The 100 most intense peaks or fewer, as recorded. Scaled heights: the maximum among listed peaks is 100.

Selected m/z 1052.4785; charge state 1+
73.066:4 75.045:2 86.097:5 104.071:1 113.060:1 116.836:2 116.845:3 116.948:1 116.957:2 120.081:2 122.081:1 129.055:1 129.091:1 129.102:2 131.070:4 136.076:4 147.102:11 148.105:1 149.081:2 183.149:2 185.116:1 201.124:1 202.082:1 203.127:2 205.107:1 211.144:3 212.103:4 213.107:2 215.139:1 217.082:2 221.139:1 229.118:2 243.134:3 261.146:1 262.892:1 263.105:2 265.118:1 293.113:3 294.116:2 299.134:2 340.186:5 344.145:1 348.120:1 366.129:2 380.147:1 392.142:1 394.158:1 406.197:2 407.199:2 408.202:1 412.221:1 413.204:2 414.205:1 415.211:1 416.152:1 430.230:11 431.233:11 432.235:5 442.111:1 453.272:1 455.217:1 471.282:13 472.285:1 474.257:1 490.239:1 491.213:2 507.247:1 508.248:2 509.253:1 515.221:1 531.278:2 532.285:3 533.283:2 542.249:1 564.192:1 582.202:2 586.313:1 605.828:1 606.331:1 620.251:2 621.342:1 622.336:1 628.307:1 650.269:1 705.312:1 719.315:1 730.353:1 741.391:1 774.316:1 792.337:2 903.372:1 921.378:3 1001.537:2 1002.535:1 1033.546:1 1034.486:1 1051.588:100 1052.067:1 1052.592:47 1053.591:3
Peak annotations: 261.146 = y2, 471.282 = y4, 586.313 = y5, 217.082 = b2, 380.147 = b3, 582.202 = b5, 792.337 = b7, 921.378 = b8, 243.134 = y2-H2O, 453.272 = y4-H2O, 564.192 = b5-H2O, 774.316 = b7-H2O, 903.372 = b8-H2O, 1034.486 = prec-H2O, 340.186 = internal-PLE, 348.120 = internal-YSD-H2O, 366.129 = internal-YSD, 413.204 = internal-SDPL, 455.217 = internal-DPLE, 86.097 = immonium L/I, 136.076 = immonium Y, 472.285 = y4 isotope
Putative IDs:
- SEYSDPLEL | 0.99
Monoisotopic mass: 1051.4710 Da; Precursor mass error: +0.2 ppm; Explained intensity: 16%; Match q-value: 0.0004; Source protein: Leukocyte immunoglobulin-like receptor subfamily A member 2 (LILRA2, Q8N149); Species: Homo sapiens; Precursor neutral mass: 1051.471 Da; Stretches of unproven order: S1-E2, P6-L7

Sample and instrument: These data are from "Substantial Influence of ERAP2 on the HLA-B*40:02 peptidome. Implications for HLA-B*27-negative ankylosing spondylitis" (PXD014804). The sample under study is from Homo sapiens. Recorded for this sample: strain: HMy2.C1R transfected with HLA-B*40:02; material: B lymphoblastoid cells; extract: HLA class I-bound peptides (W6/32 immunoaffinity, acid elution). Digestion: none; peptides measured without protease treatment. Run on Q Exactive, fragmented with HCD.